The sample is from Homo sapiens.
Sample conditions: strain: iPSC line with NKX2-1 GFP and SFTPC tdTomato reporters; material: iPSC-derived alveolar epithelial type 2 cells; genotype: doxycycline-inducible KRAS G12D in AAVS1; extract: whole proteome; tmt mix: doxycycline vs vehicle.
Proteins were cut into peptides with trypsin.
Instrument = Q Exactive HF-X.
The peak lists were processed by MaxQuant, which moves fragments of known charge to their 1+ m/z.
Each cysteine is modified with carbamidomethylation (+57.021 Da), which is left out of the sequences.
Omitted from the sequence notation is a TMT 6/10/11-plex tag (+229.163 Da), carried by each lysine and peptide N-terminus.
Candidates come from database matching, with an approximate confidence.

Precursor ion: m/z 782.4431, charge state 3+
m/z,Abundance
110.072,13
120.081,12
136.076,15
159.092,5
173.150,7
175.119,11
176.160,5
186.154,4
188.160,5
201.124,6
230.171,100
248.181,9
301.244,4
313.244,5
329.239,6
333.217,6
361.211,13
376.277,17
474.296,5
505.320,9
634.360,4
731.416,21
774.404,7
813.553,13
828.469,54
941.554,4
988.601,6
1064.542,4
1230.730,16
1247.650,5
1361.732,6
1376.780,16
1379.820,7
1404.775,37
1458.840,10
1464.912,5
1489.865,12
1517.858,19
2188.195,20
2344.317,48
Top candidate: MLGNEWSKLPPEEK
Confidence in the match: almost certain, 99%
Modifications: only the fixed ones | Formula: C98[13C]12H176N21[15N]3O29S | Calculated monoisotopic mass: 2344.3069 Da | Mass error: +0.2 ppm | Cleavages seen: 9 of 13 | Protein's organism: Homo sapiens | Order taken from the database: G3-E5, W6-K8
Peak identities: 230.171 whole tag, 828.469 y5, 1404.775 b8, 731.416 y4, 1517.858 b9, 376.277 y1, 1376.780 a8, 361.211 b1, 1489.865 a9, 505.320 y2, 774.404 b5, 333.217 a1, 474.296 b2, 159.092 imm(W), 634.360 y3, 941.554 y6